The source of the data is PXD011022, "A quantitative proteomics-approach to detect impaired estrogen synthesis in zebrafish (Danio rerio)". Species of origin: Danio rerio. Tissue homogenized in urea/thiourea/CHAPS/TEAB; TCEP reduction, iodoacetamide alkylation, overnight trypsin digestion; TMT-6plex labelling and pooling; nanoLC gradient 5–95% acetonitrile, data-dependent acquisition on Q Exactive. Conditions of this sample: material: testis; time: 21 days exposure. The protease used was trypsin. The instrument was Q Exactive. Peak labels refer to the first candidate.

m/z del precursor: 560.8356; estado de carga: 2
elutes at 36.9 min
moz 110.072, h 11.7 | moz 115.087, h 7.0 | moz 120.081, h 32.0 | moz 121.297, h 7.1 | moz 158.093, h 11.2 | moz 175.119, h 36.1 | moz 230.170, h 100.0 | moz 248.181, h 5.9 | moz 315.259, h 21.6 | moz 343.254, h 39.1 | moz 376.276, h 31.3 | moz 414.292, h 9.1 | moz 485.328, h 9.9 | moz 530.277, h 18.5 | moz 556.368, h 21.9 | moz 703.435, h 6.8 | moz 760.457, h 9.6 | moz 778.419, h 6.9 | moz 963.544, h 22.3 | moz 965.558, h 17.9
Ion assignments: 120.08 imm. F; 158.09 y(1)-NH3; 175.12 y(1); 230.17 intact tag; 315.26 a(1); 343.25 b(1); 414.29 b(2); 485.33 b(3); 556.37 b(4); 703.44 b(5); 760.46 b(6); 778.42 y(8)
Assignment: [TMT6plex]-LAAAFGVSR (confidence 0.99)
Formula: C48[13C]4H86N13[15N]O13
Mass error: -3.3 ppm
Matched intensity: 71%
Bonds covered: 7 of 8
Protein: Trifunctional enzyme subunit beta, mitochondrial (hadhb, Q7ZTH6)
Protein positions: 227-235
Species: Danio rerio
Precursor neutral mass: 1119.657 Da